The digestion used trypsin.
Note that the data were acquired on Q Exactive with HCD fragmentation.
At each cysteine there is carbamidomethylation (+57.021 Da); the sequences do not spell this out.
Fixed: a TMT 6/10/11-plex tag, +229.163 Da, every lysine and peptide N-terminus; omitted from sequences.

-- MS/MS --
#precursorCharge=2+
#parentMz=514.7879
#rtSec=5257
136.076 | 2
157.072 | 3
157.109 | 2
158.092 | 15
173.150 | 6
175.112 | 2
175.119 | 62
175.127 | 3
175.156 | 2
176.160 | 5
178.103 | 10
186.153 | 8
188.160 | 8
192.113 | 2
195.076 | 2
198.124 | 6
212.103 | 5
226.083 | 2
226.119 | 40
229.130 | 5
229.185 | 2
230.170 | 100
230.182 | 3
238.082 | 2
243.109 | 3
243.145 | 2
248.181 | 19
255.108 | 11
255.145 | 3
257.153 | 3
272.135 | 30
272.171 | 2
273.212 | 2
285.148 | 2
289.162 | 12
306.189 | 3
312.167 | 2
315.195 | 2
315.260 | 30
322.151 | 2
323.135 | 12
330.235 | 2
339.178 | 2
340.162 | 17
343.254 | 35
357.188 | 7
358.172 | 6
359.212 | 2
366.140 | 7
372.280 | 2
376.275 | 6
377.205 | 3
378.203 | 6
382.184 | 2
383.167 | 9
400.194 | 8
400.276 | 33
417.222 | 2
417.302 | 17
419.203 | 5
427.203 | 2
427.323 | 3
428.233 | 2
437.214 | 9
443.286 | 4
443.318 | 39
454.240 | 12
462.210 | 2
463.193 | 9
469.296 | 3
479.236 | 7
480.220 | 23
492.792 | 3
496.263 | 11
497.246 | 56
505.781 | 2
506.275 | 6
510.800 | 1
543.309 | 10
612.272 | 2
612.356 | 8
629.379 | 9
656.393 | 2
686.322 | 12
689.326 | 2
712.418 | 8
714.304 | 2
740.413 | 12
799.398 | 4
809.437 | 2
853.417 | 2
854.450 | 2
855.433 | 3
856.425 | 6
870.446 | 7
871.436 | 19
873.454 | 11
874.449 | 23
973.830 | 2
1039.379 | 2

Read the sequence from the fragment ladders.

The precursor ion at m/z 514.7879 carries charge 2+, so its neutral mass is 1027.561 Da.

y fragments, read from the C-terminus, starting with one water and one proton (19.018):
y1 175.119: +156.101 = R
y2 289.162: +114.043 = N
y3 417.222: +128.060 = Q
y? 686.322: +269.100 = an unresolved gap
MH+ minus the last y ion: 342.25 = L/I with the terminal +229.16

b series, reading in from the N-terminus, initial value a proton (1.007):
b1 343.254: +342.247 = L/I with the terminal +229.16
b2 400.276: +57.022 = G
b4 612.356: +212.080 = a gap (could be D + P, in either order)
b5 740.413: +128.057 = Q
b6 854.450: +114.037 = N
MH+ minus water minus the last b ion: 156.11 = R

That gives LG<gap 212.080>QNR; these steps do not settle the rest. Each L may be isoleucine.

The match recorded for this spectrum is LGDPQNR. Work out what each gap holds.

- DP: calculated 212.080, observed 212.080
Calculated mass 1027.561 Da; observed 1027.561 Da.

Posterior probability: 0.90
Peak assignments:
cleaved tag: 230.170
y_1: 175.119
y_4-NH3: 497.246
b_1: 343.254
b_2: 400.276
a_1: 315.260
y_2-NH3: 272.135
PQN internal: 340.162
y_1-NH3: 158.092
y_2: 289.162
b_5: 740.413
y_6: 686.322
y_4-H2O: 496.263
a_5: 712.418
b_4: 612.356
y_3-NH3: 400.194
precursor-NH3 2+: 506.275
y_3: 417.222
b_6: 854.450
y_5-NH3: 612.272
a_2: 372.280
y_1-H2O: 157.109
precursor-H2O 2+: 505.781